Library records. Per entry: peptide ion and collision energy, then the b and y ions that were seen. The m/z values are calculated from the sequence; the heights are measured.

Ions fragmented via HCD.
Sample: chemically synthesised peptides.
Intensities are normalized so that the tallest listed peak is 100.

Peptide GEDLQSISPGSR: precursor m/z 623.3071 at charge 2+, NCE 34
175.1190 15 y1
187.0713 23 b2
262.1510 1 y2
302.0983 66 b3
319.1725 2 y3
415.1823 9 b4
416.2196 38 y8 2+
416.2252 38 y4
503.2572 62 y5
543.2409 2 b5
616.3413 29 y6
630.2729 2 b6
703.3734 100 y7
743.3570 1 b7
831.4319 59 y8
944.5160 8 y9
1059.5430 9 y10

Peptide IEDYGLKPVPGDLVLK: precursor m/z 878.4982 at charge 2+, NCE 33
147.1128 44 y1
243.1339 21 b2
260.1969 56 y2
358.1609 39 b3
359.2653 10 y3
472.3493 14 y4
521.2242 3 b4
533.3370 5 y10 2+
578.2457 39 b5
642.8271 10 b12 2+
691.3297 22 b6
699.3692 5 b13 2+
699.9214 18 y13 2+
741.4505 75 y7
757.4349 7 y14 2+
819.4247 7 b7
821.9562 11 y15 2+
840.5189 4 y8
916.4775 4 b8
937.5717 100 y9
1015.5459 33 b9
1065.6666 27 y10
1178.7507 5 y11
1235.7722 12 y12
1284.6471 33 b12
1397.7311 18 b13
1496.7996 13 b14
1513.8624 4 y14
1609.8835 4 b15

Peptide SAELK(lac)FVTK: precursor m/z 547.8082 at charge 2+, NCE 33
147.1128 100 y1
159.0764 21 b2
248.1605 10 y2
288.1190 9 b3
347.2289 6 y3
404.2524 2 y6 2+
494.2973 9 y4
601.3192 20 b5
694.4134 15 y5
807.4974 9 y6
936.5400 10 y7

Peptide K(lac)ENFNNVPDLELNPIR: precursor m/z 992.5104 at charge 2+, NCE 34
175.1190 10 y1
288.2030 2 y2
330.1660 17 b2
385.2558 13 y3
444.2089 14 b3
485.2718 2 y8 2+
499.2987 6 y4
591.2773 7 b4
612.3828 8 y5
705.3203 4 b5
741.4254 5 y6
819.3632 3 b6
854.5094 20 y7
918.4316 3 b7
969.5364 4 y8
1066.5891 100 y9
1165.6576 11 y10
1279.7004 8 y11
1393.7434 11 y12
1540.8118 4 y13
1654.8547 4 y14

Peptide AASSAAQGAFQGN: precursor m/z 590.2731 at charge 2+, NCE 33
133.0608 100 y1
143.0815 39 b2
190.0822 76 y2
230.1135 23 b3
317.1456 17 b4
318.1408 40 y3
388.1827 28 b5
459.2198 17 b6
465.2092 26 y4
536.2463 4 y5
587.2784 17 b7
593.2678 11 y6
644.2998 20 b8
715.3369 24 b9
721.3264 10 y7
792.3635 5 y8
862.4053 7 b10
863.4006 2 y9
990.4639 3 b11

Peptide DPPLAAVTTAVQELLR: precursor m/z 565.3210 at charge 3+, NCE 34
175.1190 43 y1
213.0870 27 b2
288.2030 23 y2
310.1397 9 b3
379.2320 40 y6 2+
401.2871 22 y3
494.2609 11 b5
530.3297 59 y4
565.2980 92 b6
658.3882 100 y5
664.3665 29 b7
757.4567 59 y6
765.4141 14 b8
828.4938 47 y7
929.5414 21 y8
1030.5891 18 y9

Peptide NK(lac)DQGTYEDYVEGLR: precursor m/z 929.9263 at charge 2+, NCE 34
175.1190 75 y1
288.2030 8 y2
315.1663 11 b2
345.2245 39 y3
474.2671 31 y4
573.3355 14 y5
736.3988 53 y6
851.4258 33 y7
980.4683 39 y8
1143.5317 68 y9
1244.5793 37 y10
1301.6008 100 y11
1429.6594 25 y12
1544.6864 54 y13

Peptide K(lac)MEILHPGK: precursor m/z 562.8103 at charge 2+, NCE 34
147.1128 100 y1
332.1638 22 b2
412.7204 21 b6 2+
461.2065 48 b3
574.2905 64 b4
687.3746 53 b5
824.4335 54 b6

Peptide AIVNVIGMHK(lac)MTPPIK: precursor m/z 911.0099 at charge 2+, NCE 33
147.1128 25 y1
185.1284 41 b2
284.1969 19 b3
357.2496 15 y3
398.2398 37 b4
454.3024 100 y4
497.3082 27 b5
555.3501 7 y5
662.8594 9 y11 2+
818.9493 18 y14 2+
886.5067 13 y7
935.5131 11 b9
1023.5656 19 y8
1154.6061 13 y9
1211.6276 39 y10
1324.7115 56 y11
1367.7174 10 b12